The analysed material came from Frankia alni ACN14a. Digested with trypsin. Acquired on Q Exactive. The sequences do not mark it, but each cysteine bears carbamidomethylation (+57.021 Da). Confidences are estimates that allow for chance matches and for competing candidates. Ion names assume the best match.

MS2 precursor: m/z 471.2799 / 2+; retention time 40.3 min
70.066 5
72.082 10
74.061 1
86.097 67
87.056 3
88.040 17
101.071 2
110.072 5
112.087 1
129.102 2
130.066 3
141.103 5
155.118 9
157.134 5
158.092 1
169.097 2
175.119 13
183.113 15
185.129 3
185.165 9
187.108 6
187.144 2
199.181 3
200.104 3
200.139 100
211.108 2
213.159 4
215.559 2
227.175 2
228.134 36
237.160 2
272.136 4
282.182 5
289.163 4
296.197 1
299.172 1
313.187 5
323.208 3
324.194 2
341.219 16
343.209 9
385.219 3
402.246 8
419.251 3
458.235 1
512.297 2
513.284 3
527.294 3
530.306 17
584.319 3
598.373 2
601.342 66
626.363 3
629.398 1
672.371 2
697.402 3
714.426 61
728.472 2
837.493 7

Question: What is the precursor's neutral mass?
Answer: 940.545 Da, the result of (m/z minus 1.00728) times 2.

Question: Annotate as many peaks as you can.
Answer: {"y1": 175.119, "y2": 289.163, "y3": 402.246, "y4": 530.306, "y5": 601.342, "y6": 714.426, "b2": 228.134, "b3": 341.219, "y1-NH3": 158.092, "y2-NH3": 272.136, "y3-NH3": 385.219, "y4-H2O": 512.297, "y5-NH3": 584.319, "y6-NH3": 697.402, "b2-NH3": 211.108, "b3-H2O": 323.208, "b3-NH3": 324.194, "a1": 87.056, "a2": 200.139, "internal LA-CO": 157.134, "internal LA": 185.129, "internal LL-CO": 199.181, "internal AQ": 200.104, "internal LL": 227.175, "internal LAQ": 313.187, "imm(L/I)": 86.097, "imm(Q)": 101.071, "imm(R-NH3)": 112.087}

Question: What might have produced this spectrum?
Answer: NLLAQLNR
Assignment confidence: high

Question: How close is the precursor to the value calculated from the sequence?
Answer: Against the calculated m/z of 471.2800, the error is -0.2 ppm.

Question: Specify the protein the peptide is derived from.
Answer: Leucine-binding protein domain-containing protein (FRAAL5631, Q0RE48), residues 358 to 365.